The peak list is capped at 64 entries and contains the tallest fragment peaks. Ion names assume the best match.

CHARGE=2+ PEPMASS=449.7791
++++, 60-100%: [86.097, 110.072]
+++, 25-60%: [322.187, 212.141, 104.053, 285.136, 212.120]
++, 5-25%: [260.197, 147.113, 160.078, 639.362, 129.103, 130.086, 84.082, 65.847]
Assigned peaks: y1 +K = 147.113, y2 +L = 260.197, b2 +HF = 285.136, b6 = 639.362, y1-18 = 129.103, y1-17 = 130.086, immonium K-17 = 84.082, immonium L/I = 86.097, immonium H = 110.072
Assignment: HFIAGLLK, probability 90%
Modified residues: none; Elemental formula: C44H71N11O9; Theoretical neutral mass: 897.5436 Da; Matched intensity: 67%; Bonds covered: 3 of 7; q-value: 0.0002; Measured neutral mass: 897.544 Da; Order not fixed by the main ion series: H1-F2, I3-L6

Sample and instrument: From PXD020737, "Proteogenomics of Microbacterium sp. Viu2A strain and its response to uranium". The sample was sourced from Microbacterium sp. The proteins underwent trypsin digestion. Mass spectrometer used: Q Exactive HF.